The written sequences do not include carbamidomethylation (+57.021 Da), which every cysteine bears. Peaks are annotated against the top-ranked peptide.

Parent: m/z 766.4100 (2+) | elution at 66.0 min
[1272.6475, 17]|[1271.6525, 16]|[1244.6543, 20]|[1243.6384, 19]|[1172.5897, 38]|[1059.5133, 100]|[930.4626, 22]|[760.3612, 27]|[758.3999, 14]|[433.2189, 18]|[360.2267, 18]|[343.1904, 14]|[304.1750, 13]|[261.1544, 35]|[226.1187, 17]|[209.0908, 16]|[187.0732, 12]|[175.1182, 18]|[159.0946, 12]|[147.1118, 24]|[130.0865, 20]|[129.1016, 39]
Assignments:
* 129.1016 = y1-H2O
* 130.0865 = y1-NH3
* 147.1118 = y1
* 261.1544 = y2
* 304.1750 = b2
* 360.2267 = y3
* 433.2189 = b3
* 760.3612 = b6
* 930.4626 = b8
* 1059.5133 = b9
* 1172.5897 = b10
* 1271.6525 = b11
* 1272.6475 = b11 13C
Ranked matches:
1) RFEPTELGEIVNK | 0.99
Precursor mass error: +0.8 ppm; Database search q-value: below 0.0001; Taxon: Streptococcus pneumoniae; Measured neutral mass: 1530.805 Da; Order taken from the database: R1-F2, P4-E6, L7-G8

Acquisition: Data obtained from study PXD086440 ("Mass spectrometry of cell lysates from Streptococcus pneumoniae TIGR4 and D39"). Species in the dataset: Streptococcus pneumoniae TIGR4 and Streptococcus pneumoniae D39. Digestion protease: trypsin. Instrument | Q Exactive HF.